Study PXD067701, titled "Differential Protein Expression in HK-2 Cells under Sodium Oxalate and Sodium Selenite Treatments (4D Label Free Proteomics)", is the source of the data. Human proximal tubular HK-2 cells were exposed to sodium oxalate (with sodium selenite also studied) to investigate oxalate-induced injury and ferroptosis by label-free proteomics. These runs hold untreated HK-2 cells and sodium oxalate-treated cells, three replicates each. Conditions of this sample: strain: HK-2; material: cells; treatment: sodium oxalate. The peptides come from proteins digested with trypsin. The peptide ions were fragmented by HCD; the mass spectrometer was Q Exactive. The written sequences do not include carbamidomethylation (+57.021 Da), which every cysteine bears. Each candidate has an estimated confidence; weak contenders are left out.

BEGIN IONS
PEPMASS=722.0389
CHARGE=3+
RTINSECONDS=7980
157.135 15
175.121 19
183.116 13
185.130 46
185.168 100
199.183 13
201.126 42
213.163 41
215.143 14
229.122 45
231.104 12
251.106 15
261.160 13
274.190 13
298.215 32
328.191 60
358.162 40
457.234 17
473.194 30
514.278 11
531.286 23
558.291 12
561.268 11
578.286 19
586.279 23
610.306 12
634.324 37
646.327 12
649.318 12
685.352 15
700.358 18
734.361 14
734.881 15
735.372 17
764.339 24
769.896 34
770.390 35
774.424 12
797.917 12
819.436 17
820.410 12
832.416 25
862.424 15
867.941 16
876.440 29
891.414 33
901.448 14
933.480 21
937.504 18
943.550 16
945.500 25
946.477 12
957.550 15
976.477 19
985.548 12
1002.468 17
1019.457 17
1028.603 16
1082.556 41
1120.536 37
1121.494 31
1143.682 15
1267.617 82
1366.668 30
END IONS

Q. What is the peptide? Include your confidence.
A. {"VLDLEDLVFTQGSHFMANK": "99%"}

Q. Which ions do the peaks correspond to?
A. 261.160 (y2); 610.306 (y5); 891.414 (y8); 1120.536 (y10); 1267.617 (y11); 1366.668 (y12); 862.424 (y15^2+); 976.477 (y17^2+); 213.163 (b2); 328.191 (b3); 685.352 (b6); 1002.468 (y9-NH3); 185.168 (a2); 1082.556 (p^2+); 457.234 (internal EDLV); 473.194 (internal DLED)

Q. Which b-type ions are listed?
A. b2, b3 and b6.

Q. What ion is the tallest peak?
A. The ion a2 gives the peak at m/z 185.168; it corresponds to the first 2 residues (VL), charge 1+, minus CO.